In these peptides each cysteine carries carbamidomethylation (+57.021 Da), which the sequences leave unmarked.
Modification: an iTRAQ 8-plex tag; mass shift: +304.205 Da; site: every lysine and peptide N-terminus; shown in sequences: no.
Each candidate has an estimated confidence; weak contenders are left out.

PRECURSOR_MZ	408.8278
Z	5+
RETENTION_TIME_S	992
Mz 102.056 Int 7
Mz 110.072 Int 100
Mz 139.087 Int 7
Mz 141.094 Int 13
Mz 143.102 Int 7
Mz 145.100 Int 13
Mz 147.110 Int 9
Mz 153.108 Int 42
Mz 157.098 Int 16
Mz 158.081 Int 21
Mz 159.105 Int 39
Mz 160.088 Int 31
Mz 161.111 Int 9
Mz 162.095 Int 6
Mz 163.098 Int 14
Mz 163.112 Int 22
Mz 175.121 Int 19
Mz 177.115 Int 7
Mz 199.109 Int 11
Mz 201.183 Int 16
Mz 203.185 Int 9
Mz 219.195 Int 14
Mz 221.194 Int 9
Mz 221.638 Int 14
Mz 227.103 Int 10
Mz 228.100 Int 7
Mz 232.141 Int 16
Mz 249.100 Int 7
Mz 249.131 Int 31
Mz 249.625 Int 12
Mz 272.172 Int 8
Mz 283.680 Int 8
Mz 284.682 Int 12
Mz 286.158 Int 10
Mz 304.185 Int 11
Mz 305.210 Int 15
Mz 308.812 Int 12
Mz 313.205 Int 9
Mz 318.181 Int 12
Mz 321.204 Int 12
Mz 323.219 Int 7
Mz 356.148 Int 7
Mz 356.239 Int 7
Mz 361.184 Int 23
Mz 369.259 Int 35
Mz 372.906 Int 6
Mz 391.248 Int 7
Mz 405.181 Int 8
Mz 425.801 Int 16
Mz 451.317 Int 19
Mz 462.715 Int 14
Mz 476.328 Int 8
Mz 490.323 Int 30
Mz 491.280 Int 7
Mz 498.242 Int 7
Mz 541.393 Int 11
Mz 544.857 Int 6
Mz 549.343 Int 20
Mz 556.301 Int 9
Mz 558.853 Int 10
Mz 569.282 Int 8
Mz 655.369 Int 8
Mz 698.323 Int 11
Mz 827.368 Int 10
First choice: KLEHPEEAHEGR
Match probability: 99%
Mods: only the fixed ones; Theoretical neutral mass: 2039.1010 Da; Mass error: +0.8 ppm; Explained intensity: 38%; Backbone bonds with an ion: 11 of 11; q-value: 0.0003; Taxon: Penaeus vannamei; Stretches of unproven order: none
Marked peaks:
110.072 imm. H
369.259 b(1)(2+)
490.323 b(3)(2+)
361.184 y(3)
175.121 y(1)
425.801 b(2)(2+)
232.141 y(2)
462.715 y(8)(2+)
249.625 y(4)(2+)
308.812 y(8)(3+)
698.323 y(6)
558.853 b(4)(2+)
827.368 y(7)
569.282 y(5)
405.181 y(7)-H2O(2+)
491.280 b(7)(3+)
102.056 imm. E
498.242 y(4)
356.148 internal PEE
372.906 b(4)(3+)

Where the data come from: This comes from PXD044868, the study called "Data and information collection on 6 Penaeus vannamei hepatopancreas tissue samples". Sample source (organism): Penaeus vannamei. Experimental condition: material: hepatopancreas; treatment: white spot syndrome virus infection; time: 12 h post infection. The peptides result from digestion with trypsin. Acquired on Q Exactive HF.